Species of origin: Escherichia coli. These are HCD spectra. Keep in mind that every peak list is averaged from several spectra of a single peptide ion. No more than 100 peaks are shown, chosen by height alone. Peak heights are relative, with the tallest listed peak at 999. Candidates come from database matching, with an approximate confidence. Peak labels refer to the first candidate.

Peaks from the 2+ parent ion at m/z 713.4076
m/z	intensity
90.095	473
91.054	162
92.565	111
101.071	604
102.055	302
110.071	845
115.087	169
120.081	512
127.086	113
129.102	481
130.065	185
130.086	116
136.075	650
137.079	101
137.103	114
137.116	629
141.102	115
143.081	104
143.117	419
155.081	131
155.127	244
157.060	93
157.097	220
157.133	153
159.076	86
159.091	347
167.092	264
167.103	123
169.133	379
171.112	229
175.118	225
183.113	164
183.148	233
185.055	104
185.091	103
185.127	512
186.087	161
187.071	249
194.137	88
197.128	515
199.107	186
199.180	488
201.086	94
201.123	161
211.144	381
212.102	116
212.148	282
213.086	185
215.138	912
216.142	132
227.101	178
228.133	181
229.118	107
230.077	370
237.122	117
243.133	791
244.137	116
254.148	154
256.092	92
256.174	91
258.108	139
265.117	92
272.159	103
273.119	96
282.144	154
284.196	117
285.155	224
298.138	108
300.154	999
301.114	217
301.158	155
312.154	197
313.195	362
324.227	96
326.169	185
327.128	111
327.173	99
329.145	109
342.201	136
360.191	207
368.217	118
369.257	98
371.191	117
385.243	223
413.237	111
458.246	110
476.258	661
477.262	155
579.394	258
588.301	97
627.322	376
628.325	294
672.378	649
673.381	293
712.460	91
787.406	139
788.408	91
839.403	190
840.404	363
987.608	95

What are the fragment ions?
102.055: E immonium, 136.075: Y immonium, 137.079: Y immonium iso1, 137.116: y1-H2O, 155.127: y1, 194.137: y2-H2O, 215.138: a2, 216.142: a2 iso1, 243.133: b2, 244.137: b2 iso1, 272.159: a3, 282.144: b3-H2O, 284.196: internal GIL, 300.154: b3, 301.158: b3 iso1, 312.154: internal DPV, 313.195: y3, 326.169: internal LDP, 342.201: internal LLD, 360.191: internal PVY, 385.243: a4, 413.237: b4, 458.246: y4-H2O, 476.258: y4, 477.262: y4 iso1, 672.378: y6, 673.381: y6 iso1, 787.406: y7, 788.408: y7 iso1

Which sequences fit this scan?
{"LEGILLDPVYTGK(+8.01)": "very strong"}

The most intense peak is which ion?
The annotation at m/z 300.154 is b3, which stands for the first 3 residues (LEG), charge 1+.

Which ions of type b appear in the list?
b2, b3 and b4.

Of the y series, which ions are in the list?
y1, y3, y4, y6 and y7.